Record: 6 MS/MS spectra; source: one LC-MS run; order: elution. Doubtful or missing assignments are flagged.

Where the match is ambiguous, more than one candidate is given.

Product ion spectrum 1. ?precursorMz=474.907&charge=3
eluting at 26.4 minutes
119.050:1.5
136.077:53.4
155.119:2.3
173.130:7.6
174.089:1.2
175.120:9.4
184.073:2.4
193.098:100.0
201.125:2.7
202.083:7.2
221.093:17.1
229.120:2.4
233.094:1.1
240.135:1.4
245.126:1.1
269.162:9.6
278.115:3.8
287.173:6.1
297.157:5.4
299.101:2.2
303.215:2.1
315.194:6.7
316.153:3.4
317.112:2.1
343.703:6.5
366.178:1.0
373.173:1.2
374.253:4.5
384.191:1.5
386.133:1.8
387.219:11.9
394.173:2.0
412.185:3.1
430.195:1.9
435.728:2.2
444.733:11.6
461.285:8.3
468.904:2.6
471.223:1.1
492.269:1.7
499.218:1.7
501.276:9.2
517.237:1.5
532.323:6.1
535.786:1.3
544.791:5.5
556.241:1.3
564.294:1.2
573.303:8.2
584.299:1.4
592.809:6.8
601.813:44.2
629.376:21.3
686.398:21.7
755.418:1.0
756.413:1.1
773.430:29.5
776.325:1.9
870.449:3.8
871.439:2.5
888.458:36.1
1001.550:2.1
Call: GYGGSIDSGPASAKR [confident]
Monoisotopic mass: 1421.6899 Da; Matched intensity: 93%; Bonds covered: 13 of 14; Precursor neutral mass: 1421.699 Da
Marked peaks:
175.120 → y1
303.215 → y2
374.253 → y3
461.285 → y4
532.323 → y5
629.376 → y6
315.194 → y6++
686.398 → y7
343.703 → y7++
773.430 → y8
387.219 → y8++
888.458 → y9
444.733 → y9++
1001.550 → y10
501.276 → y10++
544.791 → y11++
573.303 → y12++
601.813 → y13++
221.093 → b2
278.115 → b3
755.418 → y8-H2O
870.449 → y9-H2O
871.439 → y9-NH3
435.728 → y9-H2O++
492.269 → y10-H2O++
535.786 → y11-H2O++
564.294 → y12-H2O++
592.809 → y13-H2O++
776.325 → b9-H2O
193.098 → a2
468.904 → prec-H2O+++
173.130 → internal SI-CO
184.073 → internal GGS-H2O
201.125 → internal SI
202.083 → internal GGS
229.120 → internal ID
269.162 → internal SAK-H2O
287.173 → internal SAK
316.153 → internal SID
373.173 → internal GSID
136.077 → Y immonium

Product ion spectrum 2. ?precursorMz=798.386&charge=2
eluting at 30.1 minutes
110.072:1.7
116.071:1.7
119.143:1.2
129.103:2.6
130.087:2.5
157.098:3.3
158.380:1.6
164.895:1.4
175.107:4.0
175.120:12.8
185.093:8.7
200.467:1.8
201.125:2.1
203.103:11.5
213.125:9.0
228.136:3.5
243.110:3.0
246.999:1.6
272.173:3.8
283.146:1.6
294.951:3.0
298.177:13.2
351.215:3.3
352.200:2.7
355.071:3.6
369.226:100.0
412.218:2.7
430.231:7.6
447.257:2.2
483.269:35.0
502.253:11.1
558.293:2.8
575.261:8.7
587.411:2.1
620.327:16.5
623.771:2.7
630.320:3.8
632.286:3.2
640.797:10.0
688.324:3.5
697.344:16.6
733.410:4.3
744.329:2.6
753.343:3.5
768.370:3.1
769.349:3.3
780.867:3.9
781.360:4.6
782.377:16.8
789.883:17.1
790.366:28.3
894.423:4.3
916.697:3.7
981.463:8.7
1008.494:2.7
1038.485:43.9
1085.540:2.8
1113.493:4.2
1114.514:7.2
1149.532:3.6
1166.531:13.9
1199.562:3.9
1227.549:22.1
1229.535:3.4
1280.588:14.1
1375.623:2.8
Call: TTLNQGSC(cam)LHN(deam)PPR [confident]
Monoisotopic mass: 1594.7522 Da; Matched intensity: 56%; Bonds covered: 9 of 13; Precursor neutral mass: 1594.757 Da
Marked peaks:
175.120 → y1
272.173 → y2
369.226 → y3
894.423 → y7
981.463 → y8
1038.485 → y9
1280.588 → y11
640.797 → y11++
697.344 → y12++
203.103 → b2
430.231 → b4
558.293 → b5
1227.549 → b11
351.215 → y3-H2O
352.200 → y3-NH3
575.261 → y10-NH3++
632.286 → y11-NH3++
185.093 → b2-H2O
298.177 → b3-H2O
412.218 → b4-H2O
175.107 → a2
1199.562 → a11
228.136 → internal LN
243.110 → internal NQ
110.072 → H immonium

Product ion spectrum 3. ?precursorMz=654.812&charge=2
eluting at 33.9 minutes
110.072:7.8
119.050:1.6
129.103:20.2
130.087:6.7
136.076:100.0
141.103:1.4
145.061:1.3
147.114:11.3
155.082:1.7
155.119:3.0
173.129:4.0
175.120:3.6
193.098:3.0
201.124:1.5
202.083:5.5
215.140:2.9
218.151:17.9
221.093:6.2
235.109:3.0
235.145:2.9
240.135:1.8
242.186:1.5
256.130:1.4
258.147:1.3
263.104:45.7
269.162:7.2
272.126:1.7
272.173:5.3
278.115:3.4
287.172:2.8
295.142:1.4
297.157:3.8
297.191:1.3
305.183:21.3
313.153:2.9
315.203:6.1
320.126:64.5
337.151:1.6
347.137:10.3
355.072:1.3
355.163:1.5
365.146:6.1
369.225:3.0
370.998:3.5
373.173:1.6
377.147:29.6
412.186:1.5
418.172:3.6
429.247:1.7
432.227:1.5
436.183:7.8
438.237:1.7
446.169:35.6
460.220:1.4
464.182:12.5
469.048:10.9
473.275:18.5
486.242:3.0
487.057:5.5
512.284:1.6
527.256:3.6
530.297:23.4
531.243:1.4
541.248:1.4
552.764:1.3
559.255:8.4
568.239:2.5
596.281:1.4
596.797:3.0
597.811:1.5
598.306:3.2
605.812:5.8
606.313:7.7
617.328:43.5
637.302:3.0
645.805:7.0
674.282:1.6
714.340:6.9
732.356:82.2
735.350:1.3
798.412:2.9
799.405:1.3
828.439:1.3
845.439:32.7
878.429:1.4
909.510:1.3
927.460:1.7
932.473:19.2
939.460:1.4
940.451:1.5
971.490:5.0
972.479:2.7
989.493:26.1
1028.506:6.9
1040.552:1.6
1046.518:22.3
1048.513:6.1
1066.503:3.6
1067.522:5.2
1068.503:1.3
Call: (ac)-GYGGSIDSGPASAK [confident]
Monoisotopic mass: 1307.5994 Da; Matched intensity: 81%; Bonds covered: 11 of 13; Precursor neutral mass: 1307.609 Da
Marked peaks:
147.114 → y1
218.151 → y2
305.183 → y3
473.275 → y5
530.297 → y6
617.328 → y7
732.356 → y8
845.439 → y9
932.473 → y10
989.493 → y11
1046.518 → y12
263.104 → b2
320.126 → b3
377.147 → b4
464.182 → b5
129.103 → y1-H2O
130.087 → y1-NH3
201.124 → y2-NH3
287.172 → y3-H2O
512.284 → y6-H2O
714.340 → y8-H2O
971.490 → y11-H2O
486.242 → y11-H2O++
1028.506 → y12-H2O
446.169 → b5-H2O
559.255 → b6-H2O
674.282 → b7-H2O
235.109 → a2
436.183 → a5
645.805 → prec-H2O++
145.061 → internal GS
155.082 → internal GP
193.098 → internal YG-CO
202.083 → internal GGS
221.093 → internal YG
240.135 → internal GSI-H2O
256.130 → internal PAS
258.147 → internal GSI
278.115 → internal YGG
313.153 → internal SGPA
365.146 → internal YGGS
373.173 → internal GSID
136.076 → Y immonium

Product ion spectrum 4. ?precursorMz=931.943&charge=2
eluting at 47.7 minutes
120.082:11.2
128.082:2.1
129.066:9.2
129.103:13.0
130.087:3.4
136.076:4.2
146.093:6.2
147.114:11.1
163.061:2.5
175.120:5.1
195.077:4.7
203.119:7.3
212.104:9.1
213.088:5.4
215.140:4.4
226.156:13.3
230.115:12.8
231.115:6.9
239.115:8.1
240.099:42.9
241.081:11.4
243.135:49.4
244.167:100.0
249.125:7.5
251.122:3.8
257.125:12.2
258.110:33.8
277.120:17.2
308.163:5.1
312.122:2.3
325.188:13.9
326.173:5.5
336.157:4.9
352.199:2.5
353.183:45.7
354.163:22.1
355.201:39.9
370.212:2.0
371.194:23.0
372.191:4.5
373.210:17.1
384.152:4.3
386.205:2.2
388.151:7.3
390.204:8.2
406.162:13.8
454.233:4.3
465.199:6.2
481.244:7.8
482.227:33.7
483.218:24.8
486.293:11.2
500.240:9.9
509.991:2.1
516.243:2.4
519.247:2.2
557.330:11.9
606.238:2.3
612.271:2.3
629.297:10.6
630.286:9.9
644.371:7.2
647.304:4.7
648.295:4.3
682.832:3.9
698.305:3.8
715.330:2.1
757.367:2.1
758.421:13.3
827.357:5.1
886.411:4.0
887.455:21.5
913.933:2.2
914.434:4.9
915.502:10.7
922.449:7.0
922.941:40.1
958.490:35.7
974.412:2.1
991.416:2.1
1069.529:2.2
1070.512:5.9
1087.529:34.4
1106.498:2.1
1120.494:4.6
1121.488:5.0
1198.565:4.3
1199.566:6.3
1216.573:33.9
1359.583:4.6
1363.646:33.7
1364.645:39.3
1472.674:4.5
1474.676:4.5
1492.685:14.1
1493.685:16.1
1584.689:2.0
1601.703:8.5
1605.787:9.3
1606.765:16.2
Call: QQ(deam)LEFEEAENSALEPK [likely]; alternatively Q(deam)QLEFEEAENSALEPK [unlikely]
Precursor neutral mass: 1861.871 Da
Marked peaks for the leading candidate:
147.114 → y1
244.167 → y2
373.210 → y3
486.293 → y4
557.330 → y5
644.371 → y6
887.455 → y8
958.490 → y9
1087.529 → y10
1216.573 → y11
1363.646 → y12
1492.685 → y13
1605.787 → y14
258.110 → b2
371.194 → b3
500.240 → b4
647.304 → b5
129.103 → y1-H2O
130.087 → y1-NH3
226.156 → y2-H2O
355.201 → y3-H2O
1069.529 → y10-H2O
1070.512 → y10-NH3
1198.565 → y11-H2O
1474.676 → y13-H2O
240.099 → b2-H2O
241.081 → b2-NH3
353.183 → b3-H2O
354.163 → b3-NH3
482.227 → b4-H2O
629.297 → b5-H2O
630.286 → b5-NH3
1359.583 → b12-H2O
1472.674 → b13-H2O
1601.703 → b14-H2O
230.115 → a2
922.941 → prec-H2O++
215.140 → internal Q(deam)L-CO
243.135 → internal Q(deam)L
249.125 → internal EF-CO
277.120 → internal EF
372.191 → internal LEF-H2O
386.205 → internal NSAL
388.151 → internal EFE-H2O
390.204 → internal LEF
406.162 → internal EFE
519.247 → internal Q(deam)LEF
120.082 → F immonium
1199.566 → y11-H2O 13C
1364.645 → y12 13C
1493.685 → y13 13C

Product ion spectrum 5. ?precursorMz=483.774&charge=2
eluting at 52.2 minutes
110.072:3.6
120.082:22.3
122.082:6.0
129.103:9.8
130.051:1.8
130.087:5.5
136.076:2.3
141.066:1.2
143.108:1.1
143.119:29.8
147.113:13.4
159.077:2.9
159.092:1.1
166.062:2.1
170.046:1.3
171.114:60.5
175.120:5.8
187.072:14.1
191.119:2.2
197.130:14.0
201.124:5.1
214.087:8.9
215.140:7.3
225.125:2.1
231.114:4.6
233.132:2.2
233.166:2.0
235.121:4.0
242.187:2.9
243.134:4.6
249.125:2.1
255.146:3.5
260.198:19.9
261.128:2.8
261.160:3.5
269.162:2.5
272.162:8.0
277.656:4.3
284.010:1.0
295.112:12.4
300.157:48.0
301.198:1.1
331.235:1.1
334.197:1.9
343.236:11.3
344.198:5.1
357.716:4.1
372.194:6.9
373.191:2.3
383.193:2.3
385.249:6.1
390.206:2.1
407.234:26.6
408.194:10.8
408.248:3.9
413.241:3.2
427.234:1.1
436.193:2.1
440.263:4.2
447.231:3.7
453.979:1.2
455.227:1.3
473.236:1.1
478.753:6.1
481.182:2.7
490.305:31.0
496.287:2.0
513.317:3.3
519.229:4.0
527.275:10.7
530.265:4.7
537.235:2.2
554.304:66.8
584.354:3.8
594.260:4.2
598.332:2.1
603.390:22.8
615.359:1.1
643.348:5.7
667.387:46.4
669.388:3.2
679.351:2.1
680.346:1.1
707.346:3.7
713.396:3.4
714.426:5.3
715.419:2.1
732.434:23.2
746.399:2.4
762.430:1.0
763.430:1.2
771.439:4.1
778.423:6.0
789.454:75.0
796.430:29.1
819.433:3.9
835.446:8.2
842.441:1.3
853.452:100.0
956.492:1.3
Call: LGEIFM(ox)LK [confident]
Monoisotopic mass: 965.5256 Da; Matched intensity: 80%; Bonds covered: 7 of 7; Precursor neutral mass: 965.533 Da
Marked peaks:
147.113 → y1
260.198 → y2
407.234 → y3
554.304 → y4
277.656 → y4++
667.387 → y5
334.197 → y5++
796.430 → y6
853.452 → y7
427.234 → y7++
171.114 → b2
300.157 → b3
413.241 → b4
707.346 → b6
129.103 → y1-H2O
130.087 → y1-NH3
242.187 → y2-H2O
343.236 → y3-CH4SO
390.206 → y3-NH3
490.305 → y4-CH4SO
603.390 → y5-CH4SO
732.434 → y6-CH4SO
778.423 → y6-H2O
789.454 → y7-CH4SO
835.446 → y7-H2O
643.348 → b6-CH4SO
143.119 → a2
272.162 → a3
385.249 → a4
679.351 → a6
159.077 → internal GE-CO
187.072 → internal GE
215.140 → internal EI-CO
225.125 → internal EI-H2O
233.132 → internal M(ox)L-CO
233.166 → internal IF-CO
243.134 → internal EI
261.128 → internal M(ox)L
261.160 → internal IF
295.112 → internal FM(ox)
408.194 → internal IFM(ox)
120.082 → F immonium

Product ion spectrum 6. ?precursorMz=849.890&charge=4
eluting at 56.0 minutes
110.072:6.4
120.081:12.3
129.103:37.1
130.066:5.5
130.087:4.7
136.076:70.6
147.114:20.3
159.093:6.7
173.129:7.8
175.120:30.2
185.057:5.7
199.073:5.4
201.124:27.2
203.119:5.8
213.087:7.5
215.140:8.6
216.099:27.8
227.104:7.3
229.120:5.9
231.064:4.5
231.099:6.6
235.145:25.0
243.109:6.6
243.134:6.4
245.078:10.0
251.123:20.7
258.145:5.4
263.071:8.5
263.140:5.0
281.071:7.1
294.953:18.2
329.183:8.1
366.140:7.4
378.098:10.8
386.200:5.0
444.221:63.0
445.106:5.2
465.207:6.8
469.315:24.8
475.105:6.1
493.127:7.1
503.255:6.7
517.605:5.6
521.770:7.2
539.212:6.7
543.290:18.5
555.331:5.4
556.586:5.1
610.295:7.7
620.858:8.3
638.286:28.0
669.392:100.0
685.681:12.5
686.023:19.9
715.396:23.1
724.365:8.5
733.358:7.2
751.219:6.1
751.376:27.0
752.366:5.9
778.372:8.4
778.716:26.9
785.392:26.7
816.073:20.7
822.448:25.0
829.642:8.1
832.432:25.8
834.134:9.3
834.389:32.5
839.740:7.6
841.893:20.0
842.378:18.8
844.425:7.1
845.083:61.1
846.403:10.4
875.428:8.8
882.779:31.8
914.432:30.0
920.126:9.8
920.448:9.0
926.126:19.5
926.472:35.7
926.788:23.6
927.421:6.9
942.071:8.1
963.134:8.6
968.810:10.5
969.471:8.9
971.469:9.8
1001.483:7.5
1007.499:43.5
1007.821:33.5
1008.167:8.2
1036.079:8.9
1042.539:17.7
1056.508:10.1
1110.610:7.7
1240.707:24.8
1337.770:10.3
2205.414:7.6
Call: DDM(ox)DEEISIYDGRWEIEELKENQVPGDR [confident]
Monoisotopic mass: 3395.5100 Da; Matched intensity: 28%; Bonds covered: 14 of 27; Precursor neutral mass: 3395.531 Da
Marked peaks:
175.120 → y1
444.221 → y4
543.290 → y5
785.392 → y7
914.432 → y8
1042.539 → y9
521.770 → y9++
685.681 → y17+++
778.372 → y19+++
816.073 → y20+++
845.083 → y21+++
882.779 → y22+++
968.810 → y24+++
231.064 → b2
378.098 → b3
493.127 → b4
751.219 → b6
263.140 → y5-H2O++
136.076 → Y immonium
159.093 → W immonium

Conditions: The sample comes from Homo sapiens. The proteins had been digested by trypsin. Fragmentation was carried out by HCD.